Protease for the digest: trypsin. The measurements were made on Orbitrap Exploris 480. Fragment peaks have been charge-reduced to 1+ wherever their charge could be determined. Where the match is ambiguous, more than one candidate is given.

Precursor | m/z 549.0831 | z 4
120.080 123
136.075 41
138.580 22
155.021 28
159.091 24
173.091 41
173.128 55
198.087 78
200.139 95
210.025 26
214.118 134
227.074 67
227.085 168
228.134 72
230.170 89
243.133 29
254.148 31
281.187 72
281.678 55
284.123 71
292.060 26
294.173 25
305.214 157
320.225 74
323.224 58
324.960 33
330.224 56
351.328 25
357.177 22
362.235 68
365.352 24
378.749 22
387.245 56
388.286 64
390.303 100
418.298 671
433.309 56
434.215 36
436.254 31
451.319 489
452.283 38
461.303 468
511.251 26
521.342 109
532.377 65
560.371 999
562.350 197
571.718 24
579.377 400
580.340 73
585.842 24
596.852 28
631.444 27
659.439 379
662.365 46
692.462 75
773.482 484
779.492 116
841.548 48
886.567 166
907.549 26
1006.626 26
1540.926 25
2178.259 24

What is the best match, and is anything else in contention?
{"[+304.2071]-GVVVNIEATVQSIQK[+304.2071]": "very strong"}

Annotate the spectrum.
b3 560.37 | y1 451.32 | b5 773.48 | b2 461.30 | y2 579.38 | b4 659.44 | y2-NH3 562.35 | b6 886.57 | intact tag 305.21 | VN internal 214.12 | y4 779.49 | NI-CO internal 200.14 | y3 692.46 | NI internal 228.13 | b1 362.24 | a3 532.38 | a2 433.31 | y2-NH3++ 281.68 | AT internal 173.09 | IE internal 243.13 | a4 631.44 | y5 907.55 | y6 1006.63 | NIE internal 357.18

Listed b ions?
b1, b2, b3, b4, b5 and b6.

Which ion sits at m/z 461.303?
Peak m/z 461.303 -> b2: the first 2 residues (GV), charge 1+.

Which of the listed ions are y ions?
y1, y2, y3, y4, y5 and y6.

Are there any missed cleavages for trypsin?
The peptide contains none.